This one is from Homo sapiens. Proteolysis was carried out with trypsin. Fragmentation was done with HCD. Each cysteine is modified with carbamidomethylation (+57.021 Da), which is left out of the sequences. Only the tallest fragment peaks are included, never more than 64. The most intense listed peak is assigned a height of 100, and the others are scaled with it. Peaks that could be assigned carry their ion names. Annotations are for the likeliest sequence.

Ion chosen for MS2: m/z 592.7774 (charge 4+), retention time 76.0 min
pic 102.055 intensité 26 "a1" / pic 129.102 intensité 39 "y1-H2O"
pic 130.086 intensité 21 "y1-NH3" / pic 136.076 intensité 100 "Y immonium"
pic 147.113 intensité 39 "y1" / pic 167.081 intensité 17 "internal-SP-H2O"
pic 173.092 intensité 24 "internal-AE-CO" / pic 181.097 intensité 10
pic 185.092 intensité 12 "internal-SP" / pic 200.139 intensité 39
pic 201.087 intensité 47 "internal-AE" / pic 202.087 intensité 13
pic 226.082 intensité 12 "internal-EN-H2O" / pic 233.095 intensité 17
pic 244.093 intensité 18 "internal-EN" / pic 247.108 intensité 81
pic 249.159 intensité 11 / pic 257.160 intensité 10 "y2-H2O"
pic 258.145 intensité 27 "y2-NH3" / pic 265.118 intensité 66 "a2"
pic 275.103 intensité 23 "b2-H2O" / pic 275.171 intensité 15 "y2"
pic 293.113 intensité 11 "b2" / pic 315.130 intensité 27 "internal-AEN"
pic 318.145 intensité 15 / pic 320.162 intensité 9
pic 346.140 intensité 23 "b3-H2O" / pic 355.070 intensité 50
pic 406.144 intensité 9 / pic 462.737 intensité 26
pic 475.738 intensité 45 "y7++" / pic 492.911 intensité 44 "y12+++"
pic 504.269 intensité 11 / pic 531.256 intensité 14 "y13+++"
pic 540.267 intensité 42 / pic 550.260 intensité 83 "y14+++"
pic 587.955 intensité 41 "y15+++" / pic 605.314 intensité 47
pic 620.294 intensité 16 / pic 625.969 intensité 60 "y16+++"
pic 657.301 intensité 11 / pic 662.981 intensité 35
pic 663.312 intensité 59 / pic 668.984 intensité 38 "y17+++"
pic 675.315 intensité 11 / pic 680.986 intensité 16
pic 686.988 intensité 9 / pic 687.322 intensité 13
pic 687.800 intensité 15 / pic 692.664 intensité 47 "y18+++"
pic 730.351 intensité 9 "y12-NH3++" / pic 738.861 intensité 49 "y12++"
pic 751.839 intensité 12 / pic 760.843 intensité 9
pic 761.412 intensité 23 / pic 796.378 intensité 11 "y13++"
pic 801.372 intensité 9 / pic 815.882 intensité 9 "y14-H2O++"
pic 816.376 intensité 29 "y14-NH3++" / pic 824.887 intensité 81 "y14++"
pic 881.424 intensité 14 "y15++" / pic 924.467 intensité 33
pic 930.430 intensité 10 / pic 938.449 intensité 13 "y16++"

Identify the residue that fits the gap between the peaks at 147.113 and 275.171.
gap=128.058; residue=glutamine (Q); residue mass=128.059

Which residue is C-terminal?
Lysine, i.e. K.

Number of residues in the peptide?
The peptide is 20 residues long.

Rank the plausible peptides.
{"EYAENIGDGRSPEFRENEQK": "confident, 99%"}

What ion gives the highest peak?
You are looking at Y immonium at m/z 136.076, which corresponds to the immonium ion of tyrosine.